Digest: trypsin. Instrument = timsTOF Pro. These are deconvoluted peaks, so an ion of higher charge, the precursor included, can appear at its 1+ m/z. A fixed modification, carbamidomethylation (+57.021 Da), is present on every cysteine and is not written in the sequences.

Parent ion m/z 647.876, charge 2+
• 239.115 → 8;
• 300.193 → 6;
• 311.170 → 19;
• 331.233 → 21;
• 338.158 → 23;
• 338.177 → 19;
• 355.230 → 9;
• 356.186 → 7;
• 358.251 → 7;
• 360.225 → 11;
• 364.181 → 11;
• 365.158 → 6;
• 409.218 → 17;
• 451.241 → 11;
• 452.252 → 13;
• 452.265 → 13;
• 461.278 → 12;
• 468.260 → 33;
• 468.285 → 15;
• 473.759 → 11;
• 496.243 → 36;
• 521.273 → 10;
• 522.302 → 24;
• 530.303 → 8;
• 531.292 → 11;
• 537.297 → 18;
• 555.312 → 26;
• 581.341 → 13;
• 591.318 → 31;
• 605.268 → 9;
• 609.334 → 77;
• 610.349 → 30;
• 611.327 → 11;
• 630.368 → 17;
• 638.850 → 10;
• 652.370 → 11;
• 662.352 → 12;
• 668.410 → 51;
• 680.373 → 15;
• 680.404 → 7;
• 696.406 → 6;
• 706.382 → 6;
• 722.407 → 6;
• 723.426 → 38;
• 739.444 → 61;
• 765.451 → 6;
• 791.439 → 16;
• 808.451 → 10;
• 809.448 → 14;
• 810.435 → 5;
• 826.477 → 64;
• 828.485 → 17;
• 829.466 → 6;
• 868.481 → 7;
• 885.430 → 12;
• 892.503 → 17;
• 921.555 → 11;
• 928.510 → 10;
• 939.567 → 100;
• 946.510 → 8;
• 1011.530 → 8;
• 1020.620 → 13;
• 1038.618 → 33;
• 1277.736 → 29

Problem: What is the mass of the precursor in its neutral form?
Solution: The neutral mass is 1293.737 Da, from (m/z − 1.00728) × 2.

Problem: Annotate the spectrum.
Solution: 331.233 y3, 468.285 y4, 668.410 y6, 739.444 y7, 826.477 y8, 939.567 y9, 1038.618 y10, 356.186 b3, 921.555 y9-H2O, 461.278 y9-H2O(2+), 1020.620 y10-H2O, 239.115 b2-H2O, 338.177 b3-H2O, 452.252 b4-NH3, 609.334 b6-H2O, 722.407 b7-H2O, 809.448 b8-H2O, 810.435 b8-NH3, 946.510 b9-H2O, 473.759 b9-H2O(2+), 530.303 b10-H2O(2+), 300.193 int(VLS), 409.218 int(ALSH)

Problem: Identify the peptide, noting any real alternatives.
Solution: QQVLSALSHIAK
Confidence in the match: 0.99

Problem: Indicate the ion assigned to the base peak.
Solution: m/z 939.567 corresponds to y9, i.e. the last 9 residues (LSALSHIAK), charge 1+.

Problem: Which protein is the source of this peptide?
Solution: Sperm-associated antigen 6 (Spag6, Q3V0U9), residues 227 to 238.